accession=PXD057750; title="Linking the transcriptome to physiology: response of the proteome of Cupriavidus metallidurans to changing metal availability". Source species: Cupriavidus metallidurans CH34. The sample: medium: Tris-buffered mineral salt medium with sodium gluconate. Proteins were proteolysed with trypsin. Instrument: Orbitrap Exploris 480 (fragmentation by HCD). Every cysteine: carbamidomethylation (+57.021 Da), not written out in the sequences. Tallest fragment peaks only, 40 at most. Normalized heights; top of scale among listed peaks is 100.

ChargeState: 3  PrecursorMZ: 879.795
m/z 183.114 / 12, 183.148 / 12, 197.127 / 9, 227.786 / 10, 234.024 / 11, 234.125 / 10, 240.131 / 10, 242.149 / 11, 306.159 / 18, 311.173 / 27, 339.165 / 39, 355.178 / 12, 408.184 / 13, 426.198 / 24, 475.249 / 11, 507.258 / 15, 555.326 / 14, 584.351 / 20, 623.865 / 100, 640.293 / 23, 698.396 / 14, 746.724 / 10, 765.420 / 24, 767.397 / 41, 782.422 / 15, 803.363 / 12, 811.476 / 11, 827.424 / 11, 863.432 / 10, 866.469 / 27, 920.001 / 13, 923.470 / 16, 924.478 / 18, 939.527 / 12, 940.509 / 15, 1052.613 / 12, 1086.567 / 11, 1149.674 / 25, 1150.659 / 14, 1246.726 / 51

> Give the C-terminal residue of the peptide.
R (arginine).

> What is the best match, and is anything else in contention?
(pyro)-QVGASVDYLGTPGYPPLQINPAQIR
Match probability: 99%

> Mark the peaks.
623.865 [y11^2]; 1246.726 [y11]; 339.165 [b4]; 311.173 [a4]; 1149.674 [y10]; 426.198 [b5]; 640.293 [b7]; 584.351 [y5]; 507.258 [b6-H2O]; 698.396 [y6]; 408.184 [b5-H2O]; 1052.613 [y9]; 939.527 [y8]; 803.363 [b8]; 183.114 [a2]; 811.476 [y7]; 242.149 [int(LQ)]; 240.131 [a3]

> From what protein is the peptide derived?
3-phosphoshikimate 1-carboxyvinyltransferase (aroA, Q1LQH1), residues 147 to 171.

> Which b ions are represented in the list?
b4, b5, b7 and b8.